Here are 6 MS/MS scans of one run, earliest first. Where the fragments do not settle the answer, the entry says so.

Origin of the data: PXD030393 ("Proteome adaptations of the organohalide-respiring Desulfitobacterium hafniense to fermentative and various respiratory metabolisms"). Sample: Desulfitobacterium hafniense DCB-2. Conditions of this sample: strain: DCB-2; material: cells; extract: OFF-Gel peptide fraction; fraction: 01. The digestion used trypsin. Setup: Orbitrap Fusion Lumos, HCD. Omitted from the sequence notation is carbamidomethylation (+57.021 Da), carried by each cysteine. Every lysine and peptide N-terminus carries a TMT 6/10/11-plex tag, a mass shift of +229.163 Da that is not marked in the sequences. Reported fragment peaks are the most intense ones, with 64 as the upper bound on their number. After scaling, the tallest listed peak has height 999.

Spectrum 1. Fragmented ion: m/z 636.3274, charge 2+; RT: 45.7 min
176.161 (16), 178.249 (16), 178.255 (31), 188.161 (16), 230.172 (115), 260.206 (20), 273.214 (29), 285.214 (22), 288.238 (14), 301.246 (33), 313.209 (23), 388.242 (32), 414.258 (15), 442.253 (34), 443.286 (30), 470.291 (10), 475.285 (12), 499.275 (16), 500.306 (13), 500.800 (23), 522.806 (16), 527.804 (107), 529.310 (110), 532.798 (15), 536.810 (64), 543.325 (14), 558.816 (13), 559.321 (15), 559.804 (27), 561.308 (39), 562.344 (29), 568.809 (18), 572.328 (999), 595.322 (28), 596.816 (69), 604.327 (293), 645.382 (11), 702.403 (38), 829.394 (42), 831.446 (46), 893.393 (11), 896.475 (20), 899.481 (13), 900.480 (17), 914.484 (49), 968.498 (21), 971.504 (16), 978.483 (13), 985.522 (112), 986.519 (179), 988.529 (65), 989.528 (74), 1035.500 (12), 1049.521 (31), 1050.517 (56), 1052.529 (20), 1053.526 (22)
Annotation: none
Peptide: unknown

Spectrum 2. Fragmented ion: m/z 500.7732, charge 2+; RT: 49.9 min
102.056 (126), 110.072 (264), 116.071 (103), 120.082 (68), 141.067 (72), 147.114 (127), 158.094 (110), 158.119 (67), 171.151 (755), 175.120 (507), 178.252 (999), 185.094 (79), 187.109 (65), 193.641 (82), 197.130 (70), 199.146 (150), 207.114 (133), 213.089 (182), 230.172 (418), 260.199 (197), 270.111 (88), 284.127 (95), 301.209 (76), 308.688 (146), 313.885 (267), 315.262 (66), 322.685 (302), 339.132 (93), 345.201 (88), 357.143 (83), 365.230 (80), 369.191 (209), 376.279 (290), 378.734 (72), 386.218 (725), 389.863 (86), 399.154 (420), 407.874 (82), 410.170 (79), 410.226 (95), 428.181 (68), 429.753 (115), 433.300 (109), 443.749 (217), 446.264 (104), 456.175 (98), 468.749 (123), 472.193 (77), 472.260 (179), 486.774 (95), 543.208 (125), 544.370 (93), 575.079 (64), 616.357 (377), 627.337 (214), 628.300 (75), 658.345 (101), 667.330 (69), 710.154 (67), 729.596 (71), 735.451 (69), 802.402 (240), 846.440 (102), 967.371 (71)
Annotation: none
Peptide: no peptide assigned

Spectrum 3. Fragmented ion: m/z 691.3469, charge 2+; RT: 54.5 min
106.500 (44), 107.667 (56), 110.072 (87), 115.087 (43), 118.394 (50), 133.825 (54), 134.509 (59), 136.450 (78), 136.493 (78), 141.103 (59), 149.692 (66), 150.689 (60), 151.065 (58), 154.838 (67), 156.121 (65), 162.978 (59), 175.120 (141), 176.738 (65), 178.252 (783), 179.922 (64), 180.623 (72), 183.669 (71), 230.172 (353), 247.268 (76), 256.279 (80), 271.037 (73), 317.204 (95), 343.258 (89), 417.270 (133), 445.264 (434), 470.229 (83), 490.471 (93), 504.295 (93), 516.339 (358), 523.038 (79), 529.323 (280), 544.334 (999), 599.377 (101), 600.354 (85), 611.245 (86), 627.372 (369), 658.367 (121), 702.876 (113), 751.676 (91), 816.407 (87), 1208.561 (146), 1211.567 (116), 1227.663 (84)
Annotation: none
Peptide: unknown

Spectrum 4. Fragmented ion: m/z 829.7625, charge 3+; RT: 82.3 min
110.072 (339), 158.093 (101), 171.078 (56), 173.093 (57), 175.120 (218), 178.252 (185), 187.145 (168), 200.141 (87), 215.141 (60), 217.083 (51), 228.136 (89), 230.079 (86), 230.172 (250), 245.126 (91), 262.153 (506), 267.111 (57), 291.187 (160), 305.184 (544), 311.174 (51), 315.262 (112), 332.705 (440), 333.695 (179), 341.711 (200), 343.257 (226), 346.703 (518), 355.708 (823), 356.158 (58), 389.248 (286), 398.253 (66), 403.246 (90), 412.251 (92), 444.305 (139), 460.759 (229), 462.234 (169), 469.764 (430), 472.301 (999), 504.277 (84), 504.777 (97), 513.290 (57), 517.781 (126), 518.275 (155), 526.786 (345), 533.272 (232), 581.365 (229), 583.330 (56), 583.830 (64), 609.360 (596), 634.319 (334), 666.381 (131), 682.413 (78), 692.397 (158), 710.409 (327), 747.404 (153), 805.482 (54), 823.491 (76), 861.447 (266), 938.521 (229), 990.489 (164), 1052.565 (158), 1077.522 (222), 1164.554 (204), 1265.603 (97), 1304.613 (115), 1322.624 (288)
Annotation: none
Peptide: unknown

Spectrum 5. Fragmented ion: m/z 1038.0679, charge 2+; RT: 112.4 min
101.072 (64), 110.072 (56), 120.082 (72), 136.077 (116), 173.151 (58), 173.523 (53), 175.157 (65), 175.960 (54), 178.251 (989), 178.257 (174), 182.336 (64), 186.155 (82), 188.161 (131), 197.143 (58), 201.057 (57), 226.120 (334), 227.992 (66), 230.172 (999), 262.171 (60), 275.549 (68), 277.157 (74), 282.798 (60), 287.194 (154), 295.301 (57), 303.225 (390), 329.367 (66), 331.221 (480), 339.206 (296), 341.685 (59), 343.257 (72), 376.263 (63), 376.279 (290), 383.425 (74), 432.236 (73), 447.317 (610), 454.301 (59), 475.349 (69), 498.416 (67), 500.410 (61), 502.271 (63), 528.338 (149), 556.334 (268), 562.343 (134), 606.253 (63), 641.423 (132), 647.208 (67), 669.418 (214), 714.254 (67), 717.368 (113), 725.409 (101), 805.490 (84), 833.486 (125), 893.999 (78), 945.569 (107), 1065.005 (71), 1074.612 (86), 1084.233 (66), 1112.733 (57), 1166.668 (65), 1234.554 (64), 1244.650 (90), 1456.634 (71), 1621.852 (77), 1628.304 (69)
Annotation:
376.279 → y1 +K
447.317 → y2 +A
562.343 → y3 +D
725.409 → y4 +Y
331.221 → b1 +T
556.334 → b3 +PQ
669.418 → b4 +L
945.569 → b6 +YL
1074.612 → b7 +E
303.225 → a1
528.338 → a3
641.423 → a4
339.206 → internal PQL
502.271 → internal PQLY
101.072 → imm(Q)
120.082 → imm(F)
136.077 → imm(Y)
230.172 → tag ion
Peptide: TPQLYLEEFYDAK
P(correct): 99%
PTMs: only the fixed ones; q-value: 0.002

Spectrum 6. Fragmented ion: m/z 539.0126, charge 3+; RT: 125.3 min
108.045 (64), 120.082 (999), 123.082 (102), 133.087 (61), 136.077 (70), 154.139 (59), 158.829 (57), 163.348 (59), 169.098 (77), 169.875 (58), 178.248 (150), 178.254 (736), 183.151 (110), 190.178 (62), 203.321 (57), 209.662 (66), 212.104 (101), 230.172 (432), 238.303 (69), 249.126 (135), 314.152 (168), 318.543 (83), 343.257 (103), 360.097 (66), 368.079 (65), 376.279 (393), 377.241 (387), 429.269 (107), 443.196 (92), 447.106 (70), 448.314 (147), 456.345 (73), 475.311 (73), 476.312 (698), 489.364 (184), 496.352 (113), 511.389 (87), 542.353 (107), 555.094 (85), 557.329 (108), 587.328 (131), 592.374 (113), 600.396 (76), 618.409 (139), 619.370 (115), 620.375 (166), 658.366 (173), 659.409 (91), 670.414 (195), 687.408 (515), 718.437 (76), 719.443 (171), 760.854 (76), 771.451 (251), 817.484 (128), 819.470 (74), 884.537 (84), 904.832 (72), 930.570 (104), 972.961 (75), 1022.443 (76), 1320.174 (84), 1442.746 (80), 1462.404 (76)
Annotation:
376.279 → y1 +K
489.364 → y2 +L
618.409 → y3 +E
587.328 → b3 +DIE
658.366 → b4 +A
771.451 → b5 +L
884.537 → b6 +L
600.396 → y3-H2O
230.172 → tag ion
Peptide: DIEALLLELK
P(correct): 90%
PTMs: only the fixed ones; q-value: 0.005